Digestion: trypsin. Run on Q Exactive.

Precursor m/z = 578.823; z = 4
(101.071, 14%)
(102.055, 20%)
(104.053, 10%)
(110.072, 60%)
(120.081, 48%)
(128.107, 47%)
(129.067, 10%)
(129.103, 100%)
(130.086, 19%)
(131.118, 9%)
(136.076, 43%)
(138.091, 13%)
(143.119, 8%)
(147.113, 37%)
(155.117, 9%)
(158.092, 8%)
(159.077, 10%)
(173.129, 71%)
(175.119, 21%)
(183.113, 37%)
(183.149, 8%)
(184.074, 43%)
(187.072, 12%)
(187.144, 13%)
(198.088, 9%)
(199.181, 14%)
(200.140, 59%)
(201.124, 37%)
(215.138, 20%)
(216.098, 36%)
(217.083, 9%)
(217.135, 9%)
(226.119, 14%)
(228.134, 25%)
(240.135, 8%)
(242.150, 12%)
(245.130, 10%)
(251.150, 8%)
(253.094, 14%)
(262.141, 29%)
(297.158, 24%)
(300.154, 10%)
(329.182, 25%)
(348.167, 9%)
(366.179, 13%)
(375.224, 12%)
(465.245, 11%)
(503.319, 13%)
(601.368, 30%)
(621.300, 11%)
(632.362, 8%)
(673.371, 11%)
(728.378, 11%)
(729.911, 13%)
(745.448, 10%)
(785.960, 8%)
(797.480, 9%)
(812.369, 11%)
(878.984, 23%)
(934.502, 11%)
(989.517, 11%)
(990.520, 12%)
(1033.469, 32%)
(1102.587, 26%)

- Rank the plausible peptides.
    VTNLQGELLNKLDELEKIDK (0.99)

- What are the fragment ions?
  101.071: imm Q, 102.055: imm E, 129.103: y1-H2O+, 130.086: y1-NH3+, 147.113: y1+, 173.129: a2+, 183.113: b2-H2O+, 201.124: b2+, 262.141: y2+, 297.158: b3-H2O+, 300.154: int(GEL), 329.182: int(TNL), 375.224: y3+, 503.319: y4+, 632.362: y5+, 745.448: y6+, 785.960: y13++, 878.984: y15++, 934.502: y16-NH3++, 989.517: y8+, 990.520: y8+ M+1

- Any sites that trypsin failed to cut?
  It contains 2, located after K11 and K17.

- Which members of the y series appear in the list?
  y1, y2, y3, y4, y5, y6, y8, y13 and y15.

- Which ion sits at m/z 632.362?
  At m/z 632.362 the ion is y5+, which denotes the last 5 residues (EKIDK), charge 1+.